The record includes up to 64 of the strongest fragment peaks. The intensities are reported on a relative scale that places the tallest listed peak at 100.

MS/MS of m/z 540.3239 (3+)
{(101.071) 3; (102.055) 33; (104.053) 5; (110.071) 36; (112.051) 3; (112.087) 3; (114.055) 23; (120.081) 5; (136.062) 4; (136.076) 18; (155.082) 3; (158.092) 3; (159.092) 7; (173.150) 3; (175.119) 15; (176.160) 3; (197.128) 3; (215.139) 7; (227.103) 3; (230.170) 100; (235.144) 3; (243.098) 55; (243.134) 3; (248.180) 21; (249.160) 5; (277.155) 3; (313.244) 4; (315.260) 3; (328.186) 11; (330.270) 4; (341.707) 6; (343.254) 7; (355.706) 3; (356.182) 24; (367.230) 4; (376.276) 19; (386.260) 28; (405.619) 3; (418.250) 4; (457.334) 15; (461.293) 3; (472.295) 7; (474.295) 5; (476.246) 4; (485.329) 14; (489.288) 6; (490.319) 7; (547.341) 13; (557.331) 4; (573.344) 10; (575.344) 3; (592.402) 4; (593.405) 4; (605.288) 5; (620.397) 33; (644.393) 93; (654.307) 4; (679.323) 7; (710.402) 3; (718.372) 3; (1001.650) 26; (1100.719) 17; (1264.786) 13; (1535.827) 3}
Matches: {"[Acetyl]-AELYVK[TMT6plex]PGNK[TMT6plex]": "99%"}
Mods: acetylation on the N-terminus, a TMT 6/10/11-plex tag on K6 and a TMT 6/10/11-plex tag on K10
Elemental formula: C69[13C]8H125N15[15N]2O20
Mass error: +0.2 ppm
Matched intensity: 59%
From protein: Steroid receptor RNA activator 1 (SRA1, Q9HD15)
Organism: Homo sapiens
Peak annotations: 102.055 imm(E), 114.055 b1, 136.076 imm(Y), 230.170 cleaved tag, 243.098 b2, 328.186 a3, 356.182 b3, 376.276 y1, 490.319 y2, 547.341 y3, 620.397 int YVK[TMT6plex], 644.393 y4, 1001.650 y5, 1100.719 y6

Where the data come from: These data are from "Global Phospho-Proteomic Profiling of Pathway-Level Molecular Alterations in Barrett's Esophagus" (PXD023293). Biological source: Homo sapiens. Sample conditions: material: esophageal biopsy; multiplexed: Barrett's esophagus, paired adjacent normal and non-Barrett's control biopsies. Cleavage enzyme: trypsin. The experiment used Q Exactive HF-X as its mass spectrometer. Fragments with a clear isotope pattern were recalculated as singly charged ions.